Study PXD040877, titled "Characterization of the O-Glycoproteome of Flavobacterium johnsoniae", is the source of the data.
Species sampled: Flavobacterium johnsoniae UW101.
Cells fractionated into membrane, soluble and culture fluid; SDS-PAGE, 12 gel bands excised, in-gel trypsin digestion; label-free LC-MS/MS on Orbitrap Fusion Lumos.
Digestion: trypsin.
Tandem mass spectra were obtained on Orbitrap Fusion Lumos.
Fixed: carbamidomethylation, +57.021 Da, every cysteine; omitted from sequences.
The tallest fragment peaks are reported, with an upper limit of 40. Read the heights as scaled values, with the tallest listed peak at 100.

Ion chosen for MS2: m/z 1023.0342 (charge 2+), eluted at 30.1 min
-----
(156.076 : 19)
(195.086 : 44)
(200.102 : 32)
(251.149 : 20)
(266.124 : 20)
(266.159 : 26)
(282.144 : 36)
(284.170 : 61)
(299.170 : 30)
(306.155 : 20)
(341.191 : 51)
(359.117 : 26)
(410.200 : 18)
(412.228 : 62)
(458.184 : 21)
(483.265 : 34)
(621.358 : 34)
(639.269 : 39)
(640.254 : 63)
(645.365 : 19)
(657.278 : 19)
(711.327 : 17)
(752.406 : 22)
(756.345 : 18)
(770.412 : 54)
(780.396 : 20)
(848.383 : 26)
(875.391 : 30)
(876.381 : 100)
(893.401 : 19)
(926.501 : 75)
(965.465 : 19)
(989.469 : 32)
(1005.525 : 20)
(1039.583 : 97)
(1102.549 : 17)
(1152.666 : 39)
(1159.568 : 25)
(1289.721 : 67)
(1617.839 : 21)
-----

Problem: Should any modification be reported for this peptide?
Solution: No modifications to list.

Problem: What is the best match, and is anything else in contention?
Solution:
#1 QAVENDVHILGVSSLAAGHK (prob. 99%)

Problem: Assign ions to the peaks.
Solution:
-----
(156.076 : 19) unknown
(195.086 : 44) int GH
(200.102 : 32) b2
(251.149 : 20) int HI
(266.124 : 20) int AGH
(266.159 : 26) y2-H2O
(282.144 : 36) b3-NH3
(284.170 : 61) y2
(299.170 : 30) b3
(306.155 : 20) unknown
(341.191 : 51) y3
(359.117 : 26) int END
(410.200 : 18) b4-H2O
(412.228 : 62) y4
(458.184 : 21) int VEND
(483.265 : 34) y5
(621.358 : 34) unknown
(639.269 : 39) b6-H2O
(640.254 : 63) b6-NH3
(645.365 : 19) y13++
(657.278 : 19) b6
(711.327 : 17) unknown
(752.406 : 22) y15++
(756.345 : 18) b7
(770.412 : 54) y8
(780.396 : 20) unknown
(848.383 : 26) unknown
(875.391 : 30) b8-H2O
(876.381 : 100) b8-NH3
(893.401 : 19) b8
(926.501 : 75) y10
(965.465 : 19) unknown
(989.469 : 32) b9-NH3
(1005.525 : 20) unknown
(1039.583 : 97) y11
(1102.549 : 17) b10-NH3
(1152.666 : 39) y12
(1159.568 : 25) b11-NH3
(1289.721 : 67) y13
(1617.839 : 21) unknown
-----